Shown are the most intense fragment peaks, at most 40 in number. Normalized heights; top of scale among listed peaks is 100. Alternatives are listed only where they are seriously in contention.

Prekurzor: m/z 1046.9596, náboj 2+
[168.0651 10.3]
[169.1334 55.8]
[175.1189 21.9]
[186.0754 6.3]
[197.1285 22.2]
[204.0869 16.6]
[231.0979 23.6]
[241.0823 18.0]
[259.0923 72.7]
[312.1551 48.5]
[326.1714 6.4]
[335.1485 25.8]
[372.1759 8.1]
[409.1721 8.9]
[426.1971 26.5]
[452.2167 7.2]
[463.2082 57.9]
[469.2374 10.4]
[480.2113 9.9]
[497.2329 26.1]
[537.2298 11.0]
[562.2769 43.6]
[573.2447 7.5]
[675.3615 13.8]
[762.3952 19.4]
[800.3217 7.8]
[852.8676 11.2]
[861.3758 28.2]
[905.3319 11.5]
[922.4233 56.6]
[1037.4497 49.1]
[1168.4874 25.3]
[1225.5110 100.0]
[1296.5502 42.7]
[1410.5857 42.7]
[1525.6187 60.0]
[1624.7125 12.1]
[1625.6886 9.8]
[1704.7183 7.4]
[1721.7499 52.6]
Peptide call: EEIPVDNAGMDC(cam)SIVQC(cam)R
ID confidence: confident, 99%
Other contenders: n/a
Modified residues: carbamidomethylation on C12 and carbamidomethylation on C17
Elemental formula: C83H137N25O32S3
Monoisotopic mass: 2091.9024 Da
Intensity explained: 88%
Bond coverage: 15 of 17
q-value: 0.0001
Stretches of unproven order: P4-V5
Explained peaks: 175.1189 y1, 335.1485 y2, 463.2082 y3, 562.2769 y4, 675.3615 y5, 762.3952 y6, 922.4233 y7, 1037.4497 y8, 1168.4874 y9, 1225.5110 y10, 1296.5502 y11, 1410.5857 y12, 1525.6187 y13, 1721.7499 y15, 861.3758 y15²⁺, 259.0923 b2, 372.1759 b3, 1704.7183 y15-NH3, 852.8676 y15-NH3²⁺, 241.0823 b2-H2O, 231.0979 a2, 169.1334 int PV-CO, 197.1285 int PV, 312.1551 int PVD, 426.1971 int PVDN, 497.2329 int PVDNA

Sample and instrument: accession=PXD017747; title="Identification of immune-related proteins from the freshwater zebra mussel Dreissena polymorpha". Species of origin: Dreissena polymorpha. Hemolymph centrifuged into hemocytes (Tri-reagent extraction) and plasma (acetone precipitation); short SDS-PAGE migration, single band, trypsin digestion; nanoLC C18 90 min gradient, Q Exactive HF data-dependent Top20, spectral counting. Digestion enzyme: trypsin. What were the spectra measured on? Q Exactive HF.